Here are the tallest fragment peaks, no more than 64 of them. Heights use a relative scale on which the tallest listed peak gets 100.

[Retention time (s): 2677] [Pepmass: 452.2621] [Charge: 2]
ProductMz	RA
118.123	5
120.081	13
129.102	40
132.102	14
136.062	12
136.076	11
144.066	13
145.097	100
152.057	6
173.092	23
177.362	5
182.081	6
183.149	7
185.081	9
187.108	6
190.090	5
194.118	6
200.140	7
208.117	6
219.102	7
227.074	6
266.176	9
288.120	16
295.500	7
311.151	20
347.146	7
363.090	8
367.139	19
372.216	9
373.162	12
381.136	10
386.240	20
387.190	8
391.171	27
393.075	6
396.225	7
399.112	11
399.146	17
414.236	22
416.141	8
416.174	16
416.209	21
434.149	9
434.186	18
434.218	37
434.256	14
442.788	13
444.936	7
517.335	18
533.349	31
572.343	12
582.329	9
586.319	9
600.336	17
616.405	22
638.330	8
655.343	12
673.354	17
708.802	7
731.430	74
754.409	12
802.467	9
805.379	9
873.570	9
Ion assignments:
mz,ion
132.102,y(1) +L
517.335,y(5)
616.405,y(6) +V
731.430,y(7) +D
802.467,y(8) +A
173.092,b(2) +TA
288.120,b(3) +D
387.190,b(4) +V
586.319,b(6) +KA
673.354,b(7) +S
655.343,b(7)-H2O
754.409,b(8)-H2O
145.097,a(2)
386.240,internal-VKAS
414.236,internal-ADVK
Ranked matches:
1. TADVKASVL	0.99
PTMs: none; Calculated mass: 902.5073 Da; Cleavages seen: 7 of 8; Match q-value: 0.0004; From protein: Nuclear pore complex protein Nup93 (NUP93, Q8N1F7); Protein's organism: Homo sapiens; Observed mass: 902.510 Da

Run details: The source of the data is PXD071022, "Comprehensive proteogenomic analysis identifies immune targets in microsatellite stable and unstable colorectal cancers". The sample was prepared from Homo sapiens. Conditions of this sample: material: primary tumor tissue (rectum); clinical group: rectum adenocarcinoma; extract: HLA class I peptides (W6/32 immunoprecipitation). Enzyme: none (no digestion step). These spectra were measured on Orbitrap Ascend.